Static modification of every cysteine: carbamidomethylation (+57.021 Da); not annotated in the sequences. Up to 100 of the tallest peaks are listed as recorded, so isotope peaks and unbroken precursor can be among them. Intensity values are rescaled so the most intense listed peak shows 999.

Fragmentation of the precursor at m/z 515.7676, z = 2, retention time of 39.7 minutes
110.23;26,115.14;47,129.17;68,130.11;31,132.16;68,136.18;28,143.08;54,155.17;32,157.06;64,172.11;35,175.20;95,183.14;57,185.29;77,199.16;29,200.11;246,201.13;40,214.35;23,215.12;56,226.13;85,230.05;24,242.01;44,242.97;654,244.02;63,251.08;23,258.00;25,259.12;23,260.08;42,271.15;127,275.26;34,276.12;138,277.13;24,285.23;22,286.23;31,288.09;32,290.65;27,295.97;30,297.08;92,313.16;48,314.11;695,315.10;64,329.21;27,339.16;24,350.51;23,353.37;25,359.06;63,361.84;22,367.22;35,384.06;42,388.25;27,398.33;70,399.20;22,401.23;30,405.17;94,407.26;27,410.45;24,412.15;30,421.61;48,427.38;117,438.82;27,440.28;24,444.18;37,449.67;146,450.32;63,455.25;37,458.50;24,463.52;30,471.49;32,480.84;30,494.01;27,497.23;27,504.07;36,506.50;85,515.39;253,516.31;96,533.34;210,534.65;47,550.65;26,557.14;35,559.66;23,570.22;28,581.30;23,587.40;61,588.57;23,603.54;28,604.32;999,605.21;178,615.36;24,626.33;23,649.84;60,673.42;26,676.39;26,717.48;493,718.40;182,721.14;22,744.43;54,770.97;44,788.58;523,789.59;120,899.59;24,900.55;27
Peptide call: [+43.0058]-AQAIAQETR
Certainty: 85%
Elemental formula: C41H71N15O16
Monoisotopic mass: 1029.5203 Da
Explained intensity: 57%
Bond coverage: 8 of 8
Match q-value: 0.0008
Protein: ATP synthase subunit b 2 (atpF2, A9VYW8)
Location: 117-125
Protein's organism: Methylorubrum extorquens
Observed mass: 1029.521 Da
Order not shown by the fragments: none
Fragment matches: y1+ +R at 175.20, y2+ +T at 276.12, y3+ +E at 405.17, y4+ +Q at 533.34, y5+ +A at 604.32, y6+ +I at 717.48, y7+ +A at 788.58, b1+ +[+43.0058]-A at 115.14, b2+ +Q at 242.97, b3+ +A at 314.11, b4+ +I at 427.38, b6+ +AQ at 626.33, b2-NH3+ at 226.13, b3-NH3+ at 297.08, a2+ at 215.12, a3+ at 286.23, y5+ M+1 at 605.21, y6+ M+1 at 718.40, y7+ M+1 at 789.59

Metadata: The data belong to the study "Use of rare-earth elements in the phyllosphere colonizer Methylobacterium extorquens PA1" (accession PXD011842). Species: Methylorubrum extorquens PA1. Recorded for this sample: strain: PA1; material: bacterial cells; setting: in planta (Arabidopsis thaliana phyllosphere). The peptides come from proteins digested with trypsin. The instrument was Orbitrap Fusion, and the fragmentation method was HCD. Fragments were measured at unit resolution, so match them within 0.5 m/z.